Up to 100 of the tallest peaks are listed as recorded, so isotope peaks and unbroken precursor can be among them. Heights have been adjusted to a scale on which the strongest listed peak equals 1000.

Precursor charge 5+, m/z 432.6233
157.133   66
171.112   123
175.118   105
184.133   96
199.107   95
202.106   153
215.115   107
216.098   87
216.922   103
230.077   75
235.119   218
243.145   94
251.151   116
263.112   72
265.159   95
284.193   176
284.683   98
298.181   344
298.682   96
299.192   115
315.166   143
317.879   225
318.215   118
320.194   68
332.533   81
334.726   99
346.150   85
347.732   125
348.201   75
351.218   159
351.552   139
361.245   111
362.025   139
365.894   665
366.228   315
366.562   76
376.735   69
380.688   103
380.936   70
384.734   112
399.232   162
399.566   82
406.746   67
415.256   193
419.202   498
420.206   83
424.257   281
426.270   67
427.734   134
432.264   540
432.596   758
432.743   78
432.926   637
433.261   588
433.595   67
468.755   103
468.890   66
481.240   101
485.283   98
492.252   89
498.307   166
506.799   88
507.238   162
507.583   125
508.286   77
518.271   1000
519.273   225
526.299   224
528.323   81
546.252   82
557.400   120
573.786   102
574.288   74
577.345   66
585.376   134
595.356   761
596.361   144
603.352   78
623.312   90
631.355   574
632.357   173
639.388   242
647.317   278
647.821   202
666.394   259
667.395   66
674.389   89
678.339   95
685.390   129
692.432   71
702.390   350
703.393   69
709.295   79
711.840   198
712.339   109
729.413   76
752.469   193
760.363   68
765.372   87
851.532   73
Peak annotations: y1 = 175.12; y6^2+ = 427.73; y7^2+ = 492.25; y8^2+ = 573.79; y9^2+ = 647.32; y10^2+ = 711.84; y11^2+ = 760.36; y11^3+ = 507.24; b2 = 171.11; b3 = 284.19; y8^2+ isotope = 574.29; y9^2+ isotope = 647.82; y10^2+ isotope = 712.34
ID: VALLQDPEFYEHRKEER (0.90)
Chemical formula: C96H147N27O30
Theoretical neutral mass: 2158.0807 Da
Matched intensity: 10%
Bond coverage: 9 of 16
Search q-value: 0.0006
Measured neutral mass: 2158.080 Da
Residues the ladder does not order: V1-A2, L4-D6, H12-E16
Apparently also in the isolation window: RFDVLAPHLTK [z=3] - y3 = 361.25; b3 = 419.20; b4 = 518.27; y5 = 595.36; b5 = 631.36; y6 = 666.39; b6 = 702.39

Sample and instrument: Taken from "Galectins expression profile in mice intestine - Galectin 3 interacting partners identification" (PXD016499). Sample from Mus musculus. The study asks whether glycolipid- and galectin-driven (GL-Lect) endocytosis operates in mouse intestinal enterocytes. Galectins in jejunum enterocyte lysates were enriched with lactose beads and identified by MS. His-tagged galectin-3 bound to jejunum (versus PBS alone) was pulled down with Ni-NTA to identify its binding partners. The digesting enzyme was trypsin. Acquired with HCD fragmentation.